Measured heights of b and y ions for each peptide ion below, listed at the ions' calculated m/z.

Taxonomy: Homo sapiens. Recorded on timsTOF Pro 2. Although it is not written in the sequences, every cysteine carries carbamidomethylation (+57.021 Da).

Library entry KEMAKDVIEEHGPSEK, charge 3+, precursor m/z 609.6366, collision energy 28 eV
392.185 100 y7++
460.240 9 y4
513.249 75 y9++
517.262 57 y5
587.295 78 b10++
654.321 80 y6
655.824 72 b11++
783.363 53 y7
849.904 24 y15++
915.497 22 b8

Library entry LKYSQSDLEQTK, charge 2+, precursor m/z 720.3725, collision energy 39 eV
376.219 79 y3
492.282 17 b4
505.262 100 y4
820.405 74 y7
948.463 61 y8
1198.559 21 y10

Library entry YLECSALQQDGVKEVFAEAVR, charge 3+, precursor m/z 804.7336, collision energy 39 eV
273.156 23 y5++
277.155 35 b2
345.224 29 y3
396.224 27 y7++
406.197 28 b3
474.267 15 y4
524.793 33 y9++
545.304 7 y5
566.228 31 b4
602.838 27 y11++
653.260 27 b5
660.351 20 y12++
692.373 35 y6
724.297 3 b6
724.381 38 y13++
788.410 59 y14++
791.441 37 y7
811.380 27 b14++
837.381 15 b7
844.952 71 y15++
860.914 46 b15++
880.471 28 y16++
920.484 23 y8
923.987 100 y17++
965.440 9 b8
1004.002 75 y18++
1048.579 16 y9
1068.523 85 y19++
1070.007 25 b19++
1093.498 14 b9
1125.065 23 y20++
1147.647 19 y10
1204.668 30 y11
1265.547 8 b11
1319.695 9 y12
1364.615 19 b12
1447.754 15 y13